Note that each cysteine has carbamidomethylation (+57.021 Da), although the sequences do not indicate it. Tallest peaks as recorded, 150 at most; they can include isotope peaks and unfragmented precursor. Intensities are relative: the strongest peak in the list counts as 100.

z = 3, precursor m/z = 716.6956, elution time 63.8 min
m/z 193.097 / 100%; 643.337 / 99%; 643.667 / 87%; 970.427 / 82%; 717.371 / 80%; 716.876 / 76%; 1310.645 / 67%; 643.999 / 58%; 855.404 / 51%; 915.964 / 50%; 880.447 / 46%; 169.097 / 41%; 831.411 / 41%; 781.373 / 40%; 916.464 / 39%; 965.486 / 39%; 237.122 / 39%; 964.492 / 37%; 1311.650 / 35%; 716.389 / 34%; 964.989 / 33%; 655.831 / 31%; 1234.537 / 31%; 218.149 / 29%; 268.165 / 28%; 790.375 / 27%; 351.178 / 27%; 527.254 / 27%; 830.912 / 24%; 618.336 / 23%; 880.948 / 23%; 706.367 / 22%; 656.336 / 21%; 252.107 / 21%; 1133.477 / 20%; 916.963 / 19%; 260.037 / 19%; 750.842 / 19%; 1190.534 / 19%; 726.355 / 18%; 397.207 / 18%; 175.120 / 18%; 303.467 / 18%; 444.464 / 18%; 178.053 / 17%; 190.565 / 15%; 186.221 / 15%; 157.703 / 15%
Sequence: GYPAVVNHPEETDHLASIAK [90%]
Molecular formula: C95H146N26O31; Precursor mass error: +0.1 ppm; Bond coverage: 7 of 19
Fragment annotation:
193.097,a2
218.149,y2
268.165,int PAV
351.178,int VNH
618.336,int PAVVNH
655.831,y12++
656.336,y12++ 13C
781.373,y14++
830.912,y15++
831.411,y15++ 13C
880.447,y16++
880.948,y16++ 13C
915.964,y17++
916.464,y17++ 13C
916.963,y17++ 13C2
964.492,y18++
964.989,y18++ 13C
965.486,y18++ 13C2
1310.645,y12
1311.650,y12 13C

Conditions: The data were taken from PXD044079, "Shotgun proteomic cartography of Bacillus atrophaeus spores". The biological material was derived from Bacillus atrophaeus ATCC 9372. Conditions of this sample: strain: ATCC 9372; material: spores; extract: SDS-PAGE single band, trypsin digest. Protease: trypsin. The mass spectrometer used for acquisition was Q Exactive HF.